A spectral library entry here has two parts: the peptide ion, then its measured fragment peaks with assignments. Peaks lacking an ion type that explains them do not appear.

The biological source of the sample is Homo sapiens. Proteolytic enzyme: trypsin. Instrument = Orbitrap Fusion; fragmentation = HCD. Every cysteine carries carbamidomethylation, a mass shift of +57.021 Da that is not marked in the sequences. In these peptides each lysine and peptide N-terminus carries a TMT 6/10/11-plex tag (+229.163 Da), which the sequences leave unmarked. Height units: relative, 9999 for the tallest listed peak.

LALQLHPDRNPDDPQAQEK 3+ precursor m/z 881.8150
1714.904 : 680 "b13+", 1599.880 : 243 "b12+", 1370.679 : 342 "y10+", 1256.634 : 447 "y9+", 1151.093 : 521 "y18++", 1117.661 : 480 "b8+"
1116.071 : 456 "y17++ 13C", 1115.574 : 248 "y17++", 1059.035 : 295 "y16++", 1044.553 : 1346 "y7+", 971.013 : 279 "b15++ 13C", 970.516 : 200 "b15++"
938.460 : 572 "y14++", 929.526 : 9999 "y6+", 912.505 : 319 "y6-NH3+", 905.576 : 1288 "b6+", 877.581 : 415 "a6+", 876.143 : 1169 "precursor-NH3+++"
875.813 : 471 "precursor-H2O+++", 870.433 : 1209 "y13++ 13C", 869.933 : 1014 "y13++", 857.958 : 9314 "b13++", 849.450 : 680 "b13-NH3++", 832.467 : 1916 "y5+"
800.445 : 1791 "b12++", 768.518 : 1379 "b5+", 763.893 : 946 "y11++", 740.523 : 212 "a5+", 704.416 : 738 "y4+", 694.403 : 612 "b10++"
655.435 : 1388 "b4+", 637.385 : 265 "b9++", 633.378 : 364 "y3+", 627.439 : 202 "a4+", 527.376 : 715 "b3+", 505.318 : 650 "y2+"
414.291 : 873 "b2+", 376.275 : 1173 "y1+", 343.254 : 899 "b1+", 315.259 : 504 "a1+", 230.170 : 2322 "tag ion", 110.071 : 277 "imm H"
Assignment confidence: 0.99

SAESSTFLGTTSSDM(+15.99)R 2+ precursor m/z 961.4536
1600.752 : 924 "b14+", 1582.744 : 105 "b14-H2O+", 1541.707 : 224 "y15-CH4SO+", 1470.673 : 170 "y14-CH4SO+", 1341.630 : 398 "y13-CH4SO+", 1311.657 : 121 "b11+"
1254.590 : 156 "y12-CH4SO+", 1210.616 : 198 "b10+", 1167.562 : 129 "y11-CH4SO+", 1109.567 : 182 "b9+", 1066.513 : 186 "y10-CH4SO+", 1052.544 : 707 "b8+"
952.448 : 303 "precursor-H2O++", 939.461 : 597 "b7+", 929.455 : 9999 "precursor-CH4SO++", 919.449 : 174 "y9-CH4SO+", 911.462 : 252 "a7+", 806.364 : 281 "y8-CH4SO+"
792.395 : 403 "b6+", 774.384 : 106 "b6-H2O+", 764.399 : 113 "a6+", 691.346 : 238 "b5+", 604.314 : 299 "b4+", 517.281 : 560 "b3+"
489.288 : 117 "a3+", 388.239 : 248 "b2+", 322.154 : 673 "y2+", 317.202 : 407 "b1+", 289.207 : 112 "a1+", 258.156 : 1485 "y2-CH4SO+"
230.170 : 538 "tag ion", 175.119 : 301 "y1+"
Assignment confidence: 0.99

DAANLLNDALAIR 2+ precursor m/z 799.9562
1311.721 : 1688 "b11+", 1254.715 : 3655 "y12+", 1240.676 : 1127 "b10+", 1183.684 : 2417 "y11+", 1127.590 : 2729 "b9+", 1112.642 : 2105 "y10+"
1110.561 : 1095 "b9-NH3+", 1109.589 : 1188 "b9-H2O+", 1056.554 : 6582 "b8+", 998.596 : 1482 "y9+", 941.523 : 914 "b7+", 885.518 : 2241 "y8+"
827.483 : 3125 "b6+", 791.443 : 8055 "precursor-NH3++", 772.430 : 1637 "y7+", 714.402 : 4394 "b5+", 601.314 : 3578 "b4+", 543.362 : 9999 "y5+"
487.272 : 2389 "b3+", 416.234 : 2303 "b2+", 388.240 : 1188 "a2+", 345.197 : 4550 "b1+", 342.213 : 705 "y3-NH3+", 288.203 : 2162 "y2+"
271.176 : 1585 "y2-NH3+", 230.170 : 7792 "tag ion", 187.071 : 821 "DA internal", 175.119 : 7193 "y1+", 158.092 : 744 "y1-NH3+"
Assignment confidence: 0.99

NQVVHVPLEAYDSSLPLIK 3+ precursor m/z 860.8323
1674.957 : 448 "y13+", 1464.817 : 259 "y11+", 1335.778 : 424 "y10+", 1264.738 : 683 "y9+", 1245.716 : 210 "b9+", 1101.673 : 1042 "y8+"
986.645 : 1144 "y7+", 932.995 : 439 "b15-NH3++", 932.490 : 352 "b15-H2O++", 906.536 : 4907 "b6+", 899.614 : 780 "y6+", 885.460 : 398 "b14++ 13C"
884.960 : 315 "b14++", 878.543 : 644 "a6+", 875.952 : 1136 "b14-H2O++", 841.943 : 554 "b13++ 13C", 841.439 : 389 "b13++", 832.438 : 459 "b13-H2O++"
812.582 : 901 "y5+", 807.468 : 4514 "b5+", 798.427 : 1159 "b12++ 13C", 797.926 : 1070 "b12++", 779.475 : 680 "a5+", 740.410 : 449 "b11++"
699.497 : 9999 "y4+", 689.313 : 667 "PLEAYD internal", 670.409 : 3911 "b4+", 658.881 : 1302 "b10++", 623.362 : 1148 "b9++", 602.443 : 648 "y3+"
574.289 : 330 "PLEAY internal", 571.340 : 1229 "b3+", 558.840 : 383 "b8++", 543.345 : 225 "a3+", 502.298 : 251 "b7++", 489.359 : 1631 "y2+"
472.271 : 621 "b2+", 453.771 : 1398 "b6++", 411.224 : 1065 "PLEA internal", 404.237 : 3005 "b5++", 376.275 : 2602 "y1+", 350.252 : 457 "y4++"
340.186 : 1348 "PLE internal", 230.170 : 1274 "tag ion", 211.144 : 1050 "PL internal", 183.149 : 798 "PL-CO internal", 136.076 : 325 "imm Y", 110.071 : 1424 "imm H"
Assignment confidence: 0.99

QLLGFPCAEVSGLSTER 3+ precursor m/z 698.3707
1305.610 : 1319 "y12+", 1245.653 : 693 "b9+", 1208.553 : 1623 "y11+", 1048.524 : 2734 "y10+", 1045.571 : 647 "b7+", 977.492 : 2707 "y9+"
959.484 : 475 "y9-H2O+", 848.448 : 3239 "y8+", 830.441 : 942 "y8-H2O+", 788.488 : 9999 "b5+", 760.493 : 2861 "a5+", 749.379 : 6235 "y7+"
662.345 : 2409 "y6+", 653.311 : 630 "y12++", 641.418 : 7011 "b4+", 605.326 : 732 "y5+", 584.398 : 2071 "b3+", 492.240 : 834 "y4+"
471.312 : 1354 "b2+", 458.170 : 2127 "PCAE internal", 415.721 : 431 "y8-H2O++", 358.229 : 743 "b1+", 329.127 : 892 "PCA internal", 230.170 : 2707 "tag ion"
175.119 : 1612 "y1+", 133.042 : 440 "imm C(cam)", 120.081 : 3564 "imm F", 102.054 : 372 "imm E", 101.071 : 970 "imm Q"
Assignment confidence: 0.99